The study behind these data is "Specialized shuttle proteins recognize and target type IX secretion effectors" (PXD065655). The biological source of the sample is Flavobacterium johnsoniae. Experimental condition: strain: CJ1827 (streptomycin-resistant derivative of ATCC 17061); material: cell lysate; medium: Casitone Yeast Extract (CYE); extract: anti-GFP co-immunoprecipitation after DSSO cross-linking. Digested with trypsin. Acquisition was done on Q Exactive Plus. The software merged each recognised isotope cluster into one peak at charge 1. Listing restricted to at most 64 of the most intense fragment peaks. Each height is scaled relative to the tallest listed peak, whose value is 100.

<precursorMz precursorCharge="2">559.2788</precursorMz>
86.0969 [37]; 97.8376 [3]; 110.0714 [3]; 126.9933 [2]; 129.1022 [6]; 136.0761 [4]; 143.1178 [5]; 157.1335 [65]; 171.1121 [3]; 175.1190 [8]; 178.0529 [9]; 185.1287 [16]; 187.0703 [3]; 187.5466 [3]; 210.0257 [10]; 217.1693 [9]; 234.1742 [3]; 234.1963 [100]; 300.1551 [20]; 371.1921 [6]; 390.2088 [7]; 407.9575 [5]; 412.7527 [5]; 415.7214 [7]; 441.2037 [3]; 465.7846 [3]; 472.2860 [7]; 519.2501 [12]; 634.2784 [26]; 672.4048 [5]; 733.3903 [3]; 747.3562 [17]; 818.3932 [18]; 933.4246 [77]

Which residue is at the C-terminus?
Arginine, symbol R.

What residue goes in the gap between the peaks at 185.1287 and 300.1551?
The match is aspartate (D): gap 115.0264, residue mass 115.0269.

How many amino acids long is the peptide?
A total of 11 residues.

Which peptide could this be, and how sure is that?
AIDALDEAGSR (confident)

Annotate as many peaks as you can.
86.0969 imm(L/I) | 157.1335 a2 | 175.1190 y1 | 185.1287 b2 | 187.0703 internal DA | 300.1551 b3 | 371.1921 b4 | 390.2088 y4 | 519.2501 y5 | 634.2784 y6 | 747.3562 y7 | 818.3932 y8 | 933.4246 y9

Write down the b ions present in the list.
b2, b3 and b4.

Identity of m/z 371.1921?
m/z 371.1921 = b4; the first 4 residues (AIDA), charge 1+.

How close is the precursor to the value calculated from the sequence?
The error is +1.7 ppm relative to the theoretical m/z of 559.2778.